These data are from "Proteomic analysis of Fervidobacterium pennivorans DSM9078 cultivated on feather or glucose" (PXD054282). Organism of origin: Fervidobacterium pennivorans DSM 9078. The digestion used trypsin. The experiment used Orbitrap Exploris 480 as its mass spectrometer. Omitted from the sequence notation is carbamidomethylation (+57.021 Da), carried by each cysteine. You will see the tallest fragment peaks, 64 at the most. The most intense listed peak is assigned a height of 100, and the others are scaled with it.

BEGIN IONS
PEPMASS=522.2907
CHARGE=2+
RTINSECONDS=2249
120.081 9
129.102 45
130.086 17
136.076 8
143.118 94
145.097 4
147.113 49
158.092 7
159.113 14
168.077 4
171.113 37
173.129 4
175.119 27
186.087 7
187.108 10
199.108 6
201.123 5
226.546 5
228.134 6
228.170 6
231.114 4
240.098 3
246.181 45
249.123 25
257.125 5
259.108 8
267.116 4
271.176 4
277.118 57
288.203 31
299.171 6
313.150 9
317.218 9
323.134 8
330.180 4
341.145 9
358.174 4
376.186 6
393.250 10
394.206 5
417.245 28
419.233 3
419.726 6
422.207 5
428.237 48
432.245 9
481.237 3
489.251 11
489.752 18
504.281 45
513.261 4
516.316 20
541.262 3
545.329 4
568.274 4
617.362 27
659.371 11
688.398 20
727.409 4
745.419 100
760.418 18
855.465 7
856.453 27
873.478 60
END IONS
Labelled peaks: 175.12 -> y1 +R, 288.20 -> y2 +L, 417.25 -> y3 +E, 516.32 -> y4 +V, 617.36 -> y5 +T, 688.40 -> y6 +A, 745.42 -> y7 +G, 873.48 -> y8 +Q, 171.11 -> b2 +AV, 299.17 -> b3 +Q, 158.09 -> y1-NH3, 727.41 -> y7-H2O, 855.47 -> y8-H2O, 856.45 -> y8-NH3, 428.24 -> y8-H2O 2+, 143.12 -> a2, 271.18 -> a3, 173.13 -> int. TV-CO, 186.09 -> int. QG, 201.12 -> int. TV, 228.13 -> int. VQ, 257.13 -> int. QGA, 358.17 -> int. QGAT
Possible identities:
1. AVQGATVELR	90%
PTMs: none | Formula: C44H78N14O15 | Precursor mass error: -9.8 ppm | Share of listed intensity explained: 52% | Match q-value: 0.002 | Measured neutral mass: 1042.567 Da | Cleavage: one end was not made by the enzyme | Residues whose order the peaks leave open: A1-V2